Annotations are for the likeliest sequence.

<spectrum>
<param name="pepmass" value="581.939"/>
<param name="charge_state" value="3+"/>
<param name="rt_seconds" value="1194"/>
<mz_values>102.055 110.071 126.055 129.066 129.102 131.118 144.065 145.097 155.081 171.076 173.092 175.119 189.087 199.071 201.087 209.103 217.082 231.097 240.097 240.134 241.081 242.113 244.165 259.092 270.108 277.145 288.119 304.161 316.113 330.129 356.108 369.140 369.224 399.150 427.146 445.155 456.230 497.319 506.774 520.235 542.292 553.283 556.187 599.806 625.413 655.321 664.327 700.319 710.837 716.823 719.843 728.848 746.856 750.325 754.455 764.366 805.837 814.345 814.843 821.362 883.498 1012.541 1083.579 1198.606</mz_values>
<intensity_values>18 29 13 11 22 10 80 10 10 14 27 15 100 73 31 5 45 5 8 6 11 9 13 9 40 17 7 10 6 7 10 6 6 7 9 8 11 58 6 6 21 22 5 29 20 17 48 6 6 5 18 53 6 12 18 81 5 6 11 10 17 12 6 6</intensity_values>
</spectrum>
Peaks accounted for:
ion	m/z
y2 +PK	244.165
y4 +PR	497.319
y5 +K	625.413
y6 +E	754.455
y7 +E	883.498
y8 +E	1012.541
y8 2+	506.774
y9 +A	1083.579
y9 2+	542.292
y10 +D	1198.606
y10 2+	599.806
y11 2+ +E	664.327
y12 2+ +E	728.848
y13 2+ +A	764.366
b2 +DT	217.082
b3 +A	288.119
y1-H2O	129.102
y11-H2O 2+	655.321
y12-H2O 2+	719.843
b2-H2O	199.071
b3-H2O	270.108
b4-H2O	399.150
a2	189.087
int(TA-CO)	145.097
int(TA-H2O)	155.081
int(TA)	173.092
int(AE)	201.087
int(EE-CO)	231.097
int(EE-H2O)	241.081
int(EE)	259.092
int(EDA)	316.113
int(AEE)	330.129
int(AEED)	445.155
imm E	102.055
ID: DTAEEDAEEEKPRPK
Reliability: almost certain
Modified residues: none
Molecular formula: C71H114N20O31
Matched intensity: 70%
Bond coverage: 11 of 14
Source protein: Troponin T, fast skeletal muscle (TNNT3, P45378)
Protein positions: 39-53
Neutral mass: 1742.795 Da

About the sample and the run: Sampled organism(s): Homo sapiens. Sample details: method: strong cation exchange fractionation; extract: strong cation exchange peptide fraction; fraction: SCX fraction 3. Precursor fragmentation: HCD.